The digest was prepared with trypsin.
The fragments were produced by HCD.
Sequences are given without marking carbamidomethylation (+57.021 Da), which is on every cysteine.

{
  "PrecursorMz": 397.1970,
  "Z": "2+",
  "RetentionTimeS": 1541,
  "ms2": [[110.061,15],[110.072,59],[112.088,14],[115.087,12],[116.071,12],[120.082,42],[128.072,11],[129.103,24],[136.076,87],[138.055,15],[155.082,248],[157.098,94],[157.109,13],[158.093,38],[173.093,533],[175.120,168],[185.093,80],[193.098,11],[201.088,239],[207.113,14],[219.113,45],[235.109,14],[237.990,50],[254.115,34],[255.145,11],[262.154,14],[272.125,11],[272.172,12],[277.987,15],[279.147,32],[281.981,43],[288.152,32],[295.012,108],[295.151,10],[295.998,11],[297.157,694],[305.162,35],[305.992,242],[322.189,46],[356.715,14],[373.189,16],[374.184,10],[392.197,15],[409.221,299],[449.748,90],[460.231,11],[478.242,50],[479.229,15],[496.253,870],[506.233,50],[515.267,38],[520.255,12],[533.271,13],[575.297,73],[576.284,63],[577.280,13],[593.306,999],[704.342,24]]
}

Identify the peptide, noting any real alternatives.
AEPSSFR [very strong]

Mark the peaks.
ion	m/z
y(1)	175.120
y(2)	322.189
y(3)	409.221
y(4)	496.253
y(5)	593.306
y(5)++	297.157
b(2)	201.088
y(1)-H2O	157.109
y(1)-NH3	158.093
y(2)-NH3	305.162
y(3)-NH3	392.197
y(4)-H2O	478.242
y(4)-NH3	479.229
y(5)-H2O	575.297
y(5)-NH3	576.284
y(5)-H2O++	288.152
y(6)-H2O	704.342
a(2)	173.093
internal-PS-CO	157.098
internal-PS	185.093
internal-SF-CO	207.113
internal-SF	235.109
internal-PSS-H2O	254.115
internal-PSS	272.125
immonium R-NH3	112.088
immonium F	120.082

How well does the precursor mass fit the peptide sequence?
Referenced to the computed m/z of 397.1956, the error is +3.6 ppm.

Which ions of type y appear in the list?
y1, y2, y3, y4 and y5.